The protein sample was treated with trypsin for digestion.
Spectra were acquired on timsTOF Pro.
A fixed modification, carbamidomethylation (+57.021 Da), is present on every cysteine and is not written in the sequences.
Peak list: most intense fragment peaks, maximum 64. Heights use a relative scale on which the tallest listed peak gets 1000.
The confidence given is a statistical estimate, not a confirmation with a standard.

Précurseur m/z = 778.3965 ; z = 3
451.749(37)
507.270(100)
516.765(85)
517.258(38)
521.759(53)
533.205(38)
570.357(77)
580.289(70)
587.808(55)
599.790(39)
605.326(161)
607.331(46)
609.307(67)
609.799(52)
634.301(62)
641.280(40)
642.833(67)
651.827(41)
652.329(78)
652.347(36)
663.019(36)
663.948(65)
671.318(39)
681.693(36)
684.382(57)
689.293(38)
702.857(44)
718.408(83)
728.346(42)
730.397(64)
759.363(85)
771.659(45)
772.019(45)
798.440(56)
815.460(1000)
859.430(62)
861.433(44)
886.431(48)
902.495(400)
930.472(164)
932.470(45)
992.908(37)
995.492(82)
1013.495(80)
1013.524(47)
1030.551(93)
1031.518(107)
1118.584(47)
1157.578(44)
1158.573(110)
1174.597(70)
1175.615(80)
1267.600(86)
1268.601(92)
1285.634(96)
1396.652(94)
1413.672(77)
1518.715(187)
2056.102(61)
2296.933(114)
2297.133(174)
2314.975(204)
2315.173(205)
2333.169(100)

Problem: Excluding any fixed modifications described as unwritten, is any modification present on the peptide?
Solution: No, none.

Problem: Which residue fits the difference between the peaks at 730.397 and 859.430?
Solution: The distance between the peaks is 129.033, which fits the residue mass of glutamate (E), 129.043.

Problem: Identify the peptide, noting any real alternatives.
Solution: KVGSVVCEATQGSQSPLSETLR (0.99)

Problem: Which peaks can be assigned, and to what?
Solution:
y7: 815.460
y8: 902.495
b15: 1518.715
b9: 930.472
y5: 605.326
b10: 1031.518
y9-NH3++: 507.270
prec: 2333.169
b13-H2O: 1285.634
y9: 1030.551
y6: 718.408
b10-H2O: 1013.495
b13++: 652.329
b14-H2O: 1413.672
b6: 570.357
b11++: 580.289
y11: 1174.597
y12-H2O++: 642.833
b7: 730.397
b8: 859.430
y7-NH3: 798.440
y11++: 587.808
y9-NH3: 1013.524
y11-NH3: 1157.578
y12++: 651.827
b12-H2O++: 599.790
y8++: 451.749

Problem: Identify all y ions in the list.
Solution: y5, y6, y7, y8, y9, y11 and y12.

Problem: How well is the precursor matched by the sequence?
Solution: Error in ppm: -0.7 (calculated m/z 778.3970).

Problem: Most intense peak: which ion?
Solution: That peak, m/z 815.460, is y7: the last 7 residues (PLSETLR), charge 1+.